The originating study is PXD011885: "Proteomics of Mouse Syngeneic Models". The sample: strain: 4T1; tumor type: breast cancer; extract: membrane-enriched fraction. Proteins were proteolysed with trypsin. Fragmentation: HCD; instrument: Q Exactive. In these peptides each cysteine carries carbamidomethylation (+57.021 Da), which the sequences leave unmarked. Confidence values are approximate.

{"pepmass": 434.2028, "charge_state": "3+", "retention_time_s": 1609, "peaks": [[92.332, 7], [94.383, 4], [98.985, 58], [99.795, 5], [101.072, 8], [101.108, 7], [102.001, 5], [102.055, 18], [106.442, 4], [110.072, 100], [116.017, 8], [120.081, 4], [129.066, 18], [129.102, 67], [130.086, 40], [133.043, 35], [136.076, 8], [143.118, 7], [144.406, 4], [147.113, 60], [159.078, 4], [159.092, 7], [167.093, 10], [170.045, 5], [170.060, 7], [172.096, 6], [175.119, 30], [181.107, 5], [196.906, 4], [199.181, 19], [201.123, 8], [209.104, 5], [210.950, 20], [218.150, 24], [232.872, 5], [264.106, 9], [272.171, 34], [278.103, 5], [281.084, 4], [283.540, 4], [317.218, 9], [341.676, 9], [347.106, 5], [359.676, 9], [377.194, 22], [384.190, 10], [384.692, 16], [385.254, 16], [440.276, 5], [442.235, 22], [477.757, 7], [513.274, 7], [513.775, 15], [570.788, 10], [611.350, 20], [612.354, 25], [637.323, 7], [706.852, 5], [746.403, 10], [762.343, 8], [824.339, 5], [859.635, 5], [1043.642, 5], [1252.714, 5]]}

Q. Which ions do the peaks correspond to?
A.
- y(1) +K, 147.11
- y(2) +A, 218.15
- y(3) +V, 317.22
- y(7), 746.40
- y(8)++ +H, 442.24
- y(9)++ +A, 477.76
- y(10)++ +A, 513.27
- y(11)++ +D, 570.79
- b(3) +CDA, 347.11
- b(5)++ +AH, 278.10
- y(1)-H2O, 129.10
- y(1)-NH3, 130.09
- y(2)-NH3, 201.12
- a(1), 133.04
- immonium Q, 101.07
- immonium K, 101.11
- immonium E, 102.06
- immonium H, 110.07

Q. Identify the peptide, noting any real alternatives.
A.
- CDAAHAQTEVAK (confidence 0.99)

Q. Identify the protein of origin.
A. Mitochondrial import receptor subunit TOM70 (Tomm70, Q9CZW5), residues 591 to 602 (other genes whose proteins hold it: 1).